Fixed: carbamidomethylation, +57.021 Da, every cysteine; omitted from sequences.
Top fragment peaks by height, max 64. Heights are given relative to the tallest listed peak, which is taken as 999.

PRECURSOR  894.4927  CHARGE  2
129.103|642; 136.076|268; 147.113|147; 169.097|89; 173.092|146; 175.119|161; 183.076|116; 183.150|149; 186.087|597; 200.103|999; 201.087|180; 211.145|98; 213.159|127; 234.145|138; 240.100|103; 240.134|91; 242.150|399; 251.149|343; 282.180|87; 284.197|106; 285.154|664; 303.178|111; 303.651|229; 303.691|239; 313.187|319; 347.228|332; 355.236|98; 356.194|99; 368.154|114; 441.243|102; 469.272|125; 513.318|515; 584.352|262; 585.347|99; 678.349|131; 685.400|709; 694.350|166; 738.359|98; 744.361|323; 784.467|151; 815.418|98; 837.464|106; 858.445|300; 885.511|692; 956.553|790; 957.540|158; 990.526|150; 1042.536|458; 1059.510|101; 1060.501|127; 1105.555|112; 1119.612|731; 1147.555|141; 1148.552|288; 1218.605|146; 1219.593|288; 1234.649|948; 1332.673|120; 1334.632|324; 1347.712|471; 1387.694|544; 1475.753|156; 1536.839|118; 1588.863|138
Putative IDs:
1. AQLQLDYATVTAPIAGR	secure
Monoisotopic mass: 1786.9577 Da | Precursor mass error: +7.3 ppm | Share of listed intensity explained: 49% | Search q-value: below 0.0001 | Measured neutral mass: 1786.971 Da | Residues the ladder does not order: A1-Q2, P13-I14, A15-G16
Assigned peaks: 175.119 y1; 303.178 y3; 513.318 y5; 584.352 y6; 685.400 y7; 784.467 y8; 885.511 y9; 956.553 y10; 1119.612 y11; 1234.649 y12; 1347.712 y13; 1588.863 y15; 200.103 b2; 313.187 b3; 441.243 b4; 183.076 b2-NH3; 169.097 int AP; 173.092 int AT; 183.150 int PI-CO; 211.145 int PI; 242.150 int QL; 282.180 int API; 355.236 int LQL; 136.076 imm(Y)

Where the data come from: The sample derives from Burkholderia sp. H5.7(2011). Peptides were generated by digestion with trypsin. Spectrometer: Q Exactive.